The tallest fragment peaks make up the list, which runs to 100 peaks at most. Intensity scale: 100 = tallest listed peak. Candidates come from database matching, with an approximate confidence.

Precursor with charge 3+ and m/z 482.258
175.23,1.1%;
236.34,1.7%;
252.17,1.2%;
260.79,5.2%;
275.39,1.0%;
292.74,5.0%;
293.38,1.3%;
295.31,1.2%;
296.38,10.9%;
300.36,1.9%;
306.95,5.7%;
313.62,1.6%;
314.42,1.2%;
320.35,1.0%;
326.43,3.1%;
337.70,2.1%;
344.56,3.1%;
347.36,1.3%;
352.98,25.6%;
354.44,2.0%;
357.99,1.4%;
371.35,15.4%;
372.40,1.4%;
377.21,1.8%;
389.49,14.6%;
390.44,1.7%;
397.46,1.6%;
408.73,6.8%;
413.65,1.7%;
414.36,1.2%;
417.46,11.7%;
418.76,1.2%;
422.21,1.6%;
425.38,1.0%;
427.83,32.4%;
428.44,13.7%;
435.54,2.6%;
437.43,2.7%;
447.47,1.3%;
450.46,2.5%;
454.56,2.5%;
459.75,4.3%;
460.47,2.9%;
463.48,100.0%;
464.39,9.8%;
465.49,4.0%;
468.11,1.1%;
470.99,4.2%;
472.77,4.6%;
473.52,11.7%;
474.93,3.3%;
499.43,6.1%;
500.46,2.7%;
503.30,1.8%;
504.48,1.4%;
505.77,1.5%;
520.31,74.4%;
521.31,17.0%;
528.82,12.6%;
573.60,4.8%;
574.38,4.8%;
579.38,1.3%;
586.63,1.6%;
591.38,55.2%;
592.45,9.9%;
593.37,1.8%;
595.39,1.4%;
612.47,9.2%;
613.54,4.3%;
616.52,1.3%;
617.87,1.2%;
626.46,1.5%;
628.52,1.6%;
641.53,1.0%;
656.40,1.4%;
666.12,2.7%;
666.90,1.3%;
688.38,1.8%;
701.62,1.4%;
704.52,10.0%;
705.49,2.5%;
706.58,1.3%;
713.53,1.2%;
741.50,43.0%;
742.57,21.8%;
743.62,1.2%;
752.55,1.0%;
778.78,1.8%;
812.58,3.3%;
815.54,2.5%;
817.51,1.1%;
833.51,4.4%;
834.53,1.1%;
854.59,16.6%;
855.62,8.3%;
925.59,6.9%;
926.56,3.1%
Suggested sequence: LWQALEIAMNQK
Probability correct: 99%
PTMs: none
Elemental formula: C65H105N17O18S
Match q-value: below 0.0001
Explained peaks: 260.79 is y4^2; 296.38 is y5^2; 352.98 is y6^2; 371.35 is b6^2 or y3-H2O; 389.49 is y3; 390.44 is y3+i; 417.46 is y7^2; 427.83 is b7^2; 463.48 is b8^2; 499.43 is b4; 520.31 is y4; 521.31 is y4+i; 528.82 is b9^2; 573.60 is y10^2; 591.38 is y5; 592.45 is y5+i; 612.47 is b5; 613.54 is b5+i; 704.52 is y6; 705.49 is y6+i; 741.50 is b6; 742.57 is b6+i; 815.54 is y7-H2O; 833.51 is y7; 834.53 is y7+i; 854.59 is b7; 855.62 is b7+i; 925.59 is b8; 926.56 is b8+i

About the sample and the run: Species in the dataset: Bathymodiolus thermophilus and Bathymodiolus azoricus. Sample conditions: material: gill tissue. Proteins were subjected to digestion with trypsin. Fragment m/z values are accurate only to about 0.5.